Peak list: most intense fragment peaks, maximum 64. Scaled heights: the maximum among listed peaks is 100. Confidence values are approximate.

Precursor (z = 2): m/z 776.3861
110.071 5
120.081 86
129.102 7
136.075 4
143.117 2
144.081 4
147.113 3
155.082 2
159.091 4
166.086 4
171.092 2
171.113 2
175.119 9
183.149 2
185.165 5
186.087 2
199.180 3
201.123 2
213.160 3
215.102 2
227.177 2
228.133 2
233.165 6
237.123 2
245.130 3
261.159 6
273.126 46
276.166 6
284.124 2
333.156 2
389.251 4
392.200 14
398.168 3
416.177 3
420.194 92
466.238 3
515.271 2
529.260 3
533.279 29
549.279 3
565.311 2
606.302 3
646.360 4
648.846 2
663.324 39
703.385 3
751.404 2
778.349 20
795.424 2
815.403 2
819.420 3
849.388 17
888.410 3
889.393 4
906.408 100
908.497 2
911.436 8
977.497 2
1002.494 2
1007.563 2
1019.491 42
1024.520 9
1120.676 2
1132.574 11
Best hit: (fo)-MLFLLGADGGC(cam)ITR [0.85]; other [0.15]
Elemental formula: C67H110N18O20S2
Theoretical neutral mass: 1550.7585 Da
Mass error: -0.6 ppm
Backbone bonds with an ion: 12 of 13
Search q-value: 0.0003
Taxon: Mus musculus
Order not shown by the fragments: M1-L2
Peak labels:
m/z 906.408: y9
m/z 420.194: b3
m/z 120.081: immonium F
m/z 273.126: b2
m/z 1019.491: y10
m/z 663.324: y6
m/z 533.279: b4
m/z 778.349: y7
m/z 849.388: y8
m/z 392.200: a3
m/z 1132.574: y11
m/z 175.119: y1
m/z 261.159: int(LF)
m/z 233.165: int(LF-CO)
m/z 276.166: y2
m/z 646.360: b5
m/z 389.251: y3
m/z 703.385: b6
m/z 199.180: int(LL-CO)
m/z 606.302: y5
m/z 549.279: y4
m/z 245.130: a2
m/z 171.113: int(LG)
m/z 227.177: int(LL)
m/z 143.117: int(LG-CO)
m/z 515.271: b4-H2O

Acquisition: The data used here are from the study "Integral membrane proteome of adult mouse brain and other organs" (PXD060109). Biological source: Mus musculus. Conditions of this sample: genotype: wild type; material: heart; extract: integral membrane fraction (carbonate-extracted); time: adult. Enzyme used for proteolysis: trypsin.